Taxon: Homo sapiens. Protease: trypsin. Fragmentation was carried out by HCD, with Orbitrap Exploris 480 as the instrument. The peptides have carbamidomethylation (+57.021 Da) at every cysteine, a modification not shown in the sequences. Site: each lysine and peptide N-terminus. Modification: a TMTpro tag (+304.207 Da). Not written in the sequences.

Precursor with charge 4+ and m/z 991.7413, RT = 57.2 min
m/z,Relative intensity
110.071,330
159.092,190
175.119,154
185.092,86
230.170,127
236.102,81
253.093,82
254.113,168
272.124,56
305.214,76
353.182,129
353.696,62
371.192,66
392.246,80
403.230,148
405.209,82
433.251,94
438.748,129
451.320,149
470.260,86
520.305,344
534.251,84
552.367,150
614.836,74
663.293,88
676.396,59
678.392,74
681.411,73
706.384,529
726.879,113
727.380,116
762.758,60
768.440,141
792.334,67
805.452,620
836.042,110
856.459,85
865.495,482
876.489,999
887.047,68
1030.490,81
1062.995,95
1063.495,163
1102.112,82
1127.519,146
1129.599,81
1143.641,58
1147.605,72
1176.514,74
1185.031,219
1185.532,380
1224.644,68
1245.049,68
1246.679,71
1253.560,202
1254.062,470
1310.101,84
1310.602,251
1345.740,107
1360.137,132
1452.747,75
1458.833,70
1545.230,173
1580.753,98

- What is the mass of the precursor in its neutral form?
  M = (m/z − 1.00728) × 4 = 3962.936 Da.

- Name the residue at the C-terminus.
  It is arginine (R).

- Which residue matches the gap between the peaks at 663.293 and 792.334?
  Here the gap is 129.041, a match for glutamate (E) with its residue mass of 129.043.

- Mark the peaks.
  b5: 876.489
b4: 805.452
b3: 706.384
y18 2+ isotope: 1254.062
y17 2+ isotope: 1185.532
b2: 520.305
immonium H: 110.071
y19 2+ isotope: 1310.602
y17 2+: 1185.031
y18 2+: 1253.560
immonium W: 159.092
internal PSS-H2O: 254.113
y15 2+ isotope: 1063.495
y1: 175.119
y16 2+: 1127.519
y9 2+ isotope: 727.380
y9 2+: 726.879
y18 3+: 836.042
b10: 1345.740
y15 2+: 1062.995
y5: 663.293
internal PSSVV: 470.260
internal PS: 185.092
y4: 534.251
y19 2+: 1310.101
internal HD: 253.093
y3: 405.209
b8-H2O: 1129.599
b1: 392.246
tag ion: 305.214
y9: 1452.747
y17-NH3 2+: 1176.514
a3: 678.392
b8: 1147.605
b9: 1246.679
b11: 1458.833
y7: 1224.644
y18-NH3 2+: 1245.049
y6: 792.334
internal PSSV: 371.192
internal PSS: 272.124

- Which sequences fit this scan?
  {"SQWVAPSSVVLHDEGQNEEDVEKEEETER": "99%"}

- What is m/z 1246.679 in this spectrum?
  Assignment for m/z 1246.679: b9, i.e. the first 9 residues (SQWVAPSSV), charge 1+.

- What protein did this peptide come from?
  Exosome complex exonuclease RRP44 (DIS3, Q9Y2L1), residues 300 to 328.

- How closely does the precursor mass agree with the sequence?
  Theoretical m/z 991.7389; mass error +2.4 ppm.

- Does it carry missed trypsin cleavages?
  Yes, 1: after K23.